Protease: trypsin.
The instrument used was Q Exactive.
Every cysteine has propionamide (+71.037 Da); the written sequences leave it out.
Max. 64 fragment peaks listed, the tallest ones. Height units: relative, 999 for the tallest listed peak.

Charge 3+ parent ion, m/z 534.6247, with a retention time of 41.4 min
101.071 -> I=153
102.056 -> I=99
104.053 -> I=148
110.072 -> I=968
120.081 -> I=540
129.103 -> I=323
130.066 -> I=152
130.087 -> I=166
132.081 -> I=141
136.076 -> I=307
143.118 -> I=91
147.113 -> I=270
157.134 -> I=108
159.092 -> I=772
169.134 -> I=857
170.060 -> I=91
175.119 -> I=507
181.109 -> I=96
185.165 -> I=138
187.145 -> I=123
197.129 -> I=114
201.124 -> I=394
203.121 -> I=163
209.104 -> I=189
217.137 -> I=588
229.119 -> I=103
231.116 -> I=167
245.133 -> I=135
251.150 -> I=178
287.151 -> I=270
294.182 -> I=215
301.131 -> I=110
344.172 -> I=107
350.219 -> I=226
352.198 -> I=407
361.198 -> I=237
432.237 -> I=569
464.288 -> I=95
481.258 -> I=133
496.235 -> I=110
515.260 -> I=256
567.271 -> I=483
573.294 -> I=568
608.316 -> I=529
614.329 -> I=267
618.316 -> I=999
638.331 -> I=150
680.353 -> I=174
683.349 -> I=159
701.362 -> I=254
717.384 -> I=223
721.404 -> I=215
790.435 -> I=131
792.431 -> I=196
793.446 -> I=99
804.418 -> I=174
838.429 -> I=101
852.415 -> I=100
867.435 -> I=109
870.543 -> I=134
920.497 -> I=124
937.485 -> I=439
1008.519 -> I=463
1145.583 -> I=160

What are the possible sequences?
IMVIHAGLECGLFK
Confidence in the match: 0.99
Lower-ranked matches: nothing close

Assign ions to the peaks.
147.113 y1; 294.182 y2; 464.288 y4; 638.331 y5; 937.485 y8; 1008.519 y9; 1145.583 y10; 573.294 y10++; 245.133 b2; 129.103 y1-H2O; 130.087 y1-NH3; 217.137 a2; 350.219 int VIH; 481.258 int MVIH; 102.056 E immonium; 104.053 M immonium; 110.072 H immonium; 120.081 F immonium